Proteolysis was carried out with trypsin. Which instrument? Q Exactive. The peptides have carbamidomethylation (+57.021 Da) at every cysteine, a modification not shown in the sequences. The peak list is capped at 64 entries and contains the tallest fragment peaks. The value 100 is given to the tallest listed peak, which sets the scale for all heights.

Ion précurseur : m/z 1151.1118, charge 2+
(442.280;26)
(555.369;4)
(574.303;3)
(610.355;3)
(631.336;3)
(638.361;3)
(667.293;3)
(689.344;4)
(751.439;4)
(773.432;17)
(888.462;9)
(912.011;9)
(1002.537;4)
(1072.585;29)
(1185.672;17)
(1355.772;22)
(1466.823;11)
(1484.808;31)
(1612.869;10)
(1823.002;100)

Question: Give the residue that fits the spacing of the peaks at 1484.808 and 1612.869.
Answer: A gap of 128.061 fits glutamine (Q), residue mass 128.059.

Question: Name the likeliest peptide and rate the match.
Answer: SVYEPLQT[+27.9949]GLIAIDSMIPIGR
Assignment confidence: probable
Close rivals: none found

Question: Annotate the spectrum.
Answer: 442.280 is y4; 555.369 is y5; 773.432 is y7; 888.462 is y8; 1072.585 is y10; 1185.672 is y11; 1355.772 is y13; 1484.808 is y14; 1612.869 is y15; 1823.002 is y17; 912.011 is y17^2+; 689.344 is b6; 1466.823 is y14-18